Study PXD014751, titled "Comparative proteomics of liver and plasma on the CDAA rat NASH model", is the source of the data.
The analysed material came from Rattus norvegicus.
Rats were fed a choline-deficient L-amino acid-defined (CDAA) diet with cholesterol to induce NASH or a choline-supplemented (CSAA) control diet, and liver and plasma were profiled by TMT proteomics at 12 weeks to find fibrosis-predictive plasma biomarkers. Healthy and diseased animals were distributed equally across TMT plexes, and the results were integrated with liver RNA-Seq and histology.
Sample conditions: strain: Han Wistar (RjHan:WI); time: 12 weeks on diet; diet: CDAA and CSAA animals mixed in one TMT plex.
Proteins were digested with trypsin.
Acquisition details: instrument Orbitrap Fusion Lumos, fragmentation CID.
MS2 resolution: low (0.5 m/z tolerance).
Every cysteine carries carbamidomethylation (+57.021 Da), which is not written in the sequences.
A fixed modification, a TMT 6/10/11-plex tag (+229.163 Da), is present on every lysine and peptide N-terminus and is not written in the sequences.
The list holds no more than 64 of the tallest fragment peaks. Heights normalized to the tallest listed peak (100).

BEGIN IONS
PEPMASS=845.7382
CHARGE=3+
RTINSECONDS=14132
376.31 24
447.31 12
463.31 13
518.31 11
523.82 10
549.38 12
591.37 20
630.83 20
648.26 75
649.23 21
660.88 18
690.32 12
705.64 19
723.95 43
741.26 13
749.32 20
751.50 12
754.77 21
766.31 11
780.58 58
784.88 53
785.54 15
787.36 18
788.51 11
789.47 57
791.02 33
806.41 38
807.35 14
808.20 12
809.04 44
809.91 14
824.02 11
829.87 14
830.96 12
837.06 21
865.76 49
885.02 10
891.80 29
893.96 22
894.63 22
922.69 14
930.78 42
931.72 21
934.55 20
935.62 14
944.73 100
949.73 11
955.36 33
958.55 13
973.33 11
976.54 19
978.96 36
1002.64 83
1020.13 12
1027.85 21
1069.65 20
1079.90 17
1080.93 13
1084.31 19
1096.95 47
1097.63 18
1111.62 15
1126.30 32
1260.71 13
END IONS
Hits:
1. NYLDAQYYGEIGIGTPPQCF, probability 90%
Modifications: only the fixed ones
Chemical formula: C113[13C]4H168N25[15N]O35S
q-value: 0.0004
Source protein: Cathepsin D (Ctsd, P24268)
Organism: Rattus norvegicus
Neutral mass: 2534.193 Da
Specificity: one end was not made by the enzyme
Residues the ladder does not order: N1-Q6, G9-E10, P16-F20
Peak assignments:
648.26: y5
649.23: y5 M+1
723.95: b10^2
749.32: y6
780.58: b11^2
806.41: y7 or b5
809.04: b12^2
865.76: b13^2
885.02: b14-H2O^2
893.96: b14^2
934.55: b6
935.62: b6 M+1
944.73: b15^2
976.54: y9
1097.63: b7
1260.71: b8